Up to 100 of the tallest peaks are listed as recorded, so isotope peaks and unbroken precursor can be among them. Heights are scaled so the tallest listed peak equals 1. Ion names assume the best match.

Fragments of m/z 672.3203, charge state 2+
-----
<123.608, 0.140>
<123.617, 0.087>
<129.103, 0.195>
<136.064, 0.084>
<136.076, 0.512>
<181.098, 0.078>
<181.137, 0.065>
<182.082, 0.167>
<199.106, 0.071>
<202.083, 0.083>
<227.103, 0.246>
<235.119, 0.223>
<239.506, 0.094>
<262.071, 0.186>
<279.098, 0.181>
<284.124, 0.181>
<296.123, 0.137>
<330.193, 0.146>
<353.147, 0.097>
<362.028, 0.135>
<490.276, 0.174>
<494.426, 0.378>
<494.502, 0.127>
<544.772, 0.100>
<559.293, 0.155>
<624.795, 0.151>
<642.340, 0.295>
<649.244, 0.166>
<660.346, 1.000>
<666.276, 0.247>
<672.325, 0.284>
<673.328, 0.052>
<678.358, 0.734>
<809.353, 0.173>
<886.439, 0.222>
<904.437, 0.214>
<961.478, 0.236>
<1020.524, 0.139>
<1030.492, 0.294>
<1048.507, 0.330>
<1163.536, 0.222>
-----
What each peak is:
immonium Y	136.076
int TP-H2O	181.098
y1	182.082
int TP	199.106
int SN	202.083
int PE	227.103
b2	235.119
y2-NH3	279.098
int PEG	284.124
y2	296.123
b3-H2O	330.193
b5	490.276
b6-H2O	559.293
y6-NH3	649.244
b7-H2O	660.346
y6	666.276
b7	678.358
b9-H2O	886.439
b9	904.437
b10	961.478
b11-H2O	1030.492
b11	1048.507
Best hit: HPIAASTPEGSNY
Estimated confidence: very strong
Mods: none
Molecular formula: C58H86N16O21
Theoretical neutral mass: 1342.6153 Da
Cleavages seen: 7 of 12
Source protein: SID1 transmembrane family member 1 (SIDT1, Q9NXL6)
Location: 357-369
Neutral mass: 1342.626 Da
Residues the ladder does not order: H1-P2, I3-A5, S6-T7, P8-E9

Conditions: Species sampled: Homo sapiens. Recorded for this sample: strain: C1R.B*35:01; material: B-lymphoblastoid cells; genotype: transfected with HLA-B*35:01; treatment: uninfected; extract: HLA class I peptides immunopurified with W6/32 antibody; fraction: pool 8. The peptides were analyzed without enzymatic digestion. Note that the instrument was Q Exactive.